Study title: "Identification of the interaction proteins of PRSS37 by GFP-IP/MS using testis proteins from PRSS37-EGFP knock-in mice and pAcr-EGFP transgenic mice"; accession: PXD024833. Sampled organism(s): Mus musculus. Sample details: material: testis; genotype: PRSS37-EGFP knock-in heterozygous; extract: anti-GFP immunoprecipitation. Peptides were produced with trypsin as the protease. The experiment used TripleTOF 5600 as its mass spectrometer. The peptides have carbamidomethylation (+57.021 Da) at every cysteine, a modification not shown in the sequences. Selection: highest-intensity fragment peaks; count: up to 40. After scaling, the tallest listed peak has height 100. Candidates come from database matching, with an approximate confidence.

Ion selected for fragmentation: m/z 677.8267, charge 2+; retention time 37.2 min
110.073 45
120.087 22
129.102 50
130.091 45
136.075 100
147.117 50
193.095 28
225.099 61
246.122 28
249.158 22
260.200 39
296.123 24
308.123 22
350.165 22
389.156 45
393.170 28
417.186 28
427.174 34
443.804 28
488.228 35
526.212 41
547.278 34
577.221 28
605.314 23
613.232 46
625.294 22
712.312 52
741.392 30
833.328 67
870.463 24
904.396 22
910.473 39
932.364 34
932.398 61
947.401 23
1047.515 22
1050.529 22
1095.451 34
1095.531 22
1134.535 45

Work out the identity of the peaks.
110.073 Imm-H, 129.102 y1-H2O, 136.075 Imm-Y, 193.095 a2, 260.200 y2, 308.123 b3, 427.174 b4-H2O, 526.212 int. HCID, 833.328 b7, 904.396 a8, 910.473 y7, 932.398 b8, 1047.515 y8, 1095.451 b9

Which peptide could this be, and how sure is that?
1. GYSHCIDVYIK (prob. 99%)

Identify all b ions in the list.
b3, b7, b8 and b9.

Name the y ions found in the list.
y2, y7 and y8.

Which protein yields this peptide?
Exocyst complex component 5 (Exoc5, Q3TPX4), residues 224 to 234.